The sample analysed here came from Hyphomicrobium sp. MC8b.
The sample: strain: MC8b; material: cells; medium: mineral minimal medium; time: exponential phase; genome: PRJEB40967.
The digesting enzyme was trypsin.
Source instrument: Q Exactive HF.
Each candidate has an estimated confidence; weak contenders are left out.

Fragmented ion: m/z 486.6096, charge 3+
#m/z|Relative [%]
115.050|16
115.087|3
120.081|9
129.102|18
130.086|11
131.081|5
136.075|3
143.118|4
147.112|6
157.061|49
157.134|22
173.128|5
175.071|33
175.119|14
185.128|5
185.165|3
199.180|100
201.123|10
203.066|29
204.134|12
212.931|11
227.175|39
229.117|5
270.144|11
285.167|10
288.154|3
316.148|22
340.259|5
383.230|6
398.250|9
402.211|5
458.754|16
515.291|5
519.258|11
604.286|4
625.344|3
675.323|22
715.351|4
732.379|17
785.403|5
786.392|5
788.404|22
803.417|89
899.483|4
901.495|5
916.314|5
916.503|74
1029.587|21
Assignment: SDLIILAGRPSMGK
Estimated confidence: 0.99
Molecular formula: C63H112N18O19S
Explained intensity: 75%
Bonds covered: 9 of 13
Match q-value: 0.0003
Observed mass: 1456.807 Da
Residues whose order the peaks leave open: S1-D2, G8-R9, P10-M12
Annotated peaks: [(129.102, "y(1)-H2O"), (130.086, "y(1)-NH3"), (147.112, "y(1)"), (157.134, "int(LA-CO)"), (175.071, "a(2)"), (185.128, "int(LA)"), (199.180, "int(LI-CO)"), (201.123, "int(DL-CO)"), (203.066, "b(2)"), (204.134, "y(2)"), (227.175, "int(LI)"), (229.117, "int(DL)"), (285.167, "int(AGR)"), (288.154, "a(3)"), (316.148, "b(3)"), (340.259, "int(LII)"), (398.250, "int(LAGR)"), (402.211, "y(8)(2+)"), (458.754, "y(9)(2+)"), (515.291, "y(10)(2+)"), (519.258, "y(5)"), (715.351, "y(7)-NH3"), (732.379, "y(7)"), (785.403, "y(8)-H2O"), (786.392, "y(8)-NH3"), (803.417, "y(8)"), (899.483, "y(9)-NH3"), (916.503, "y(9)"), (1029.587, "y(10)")]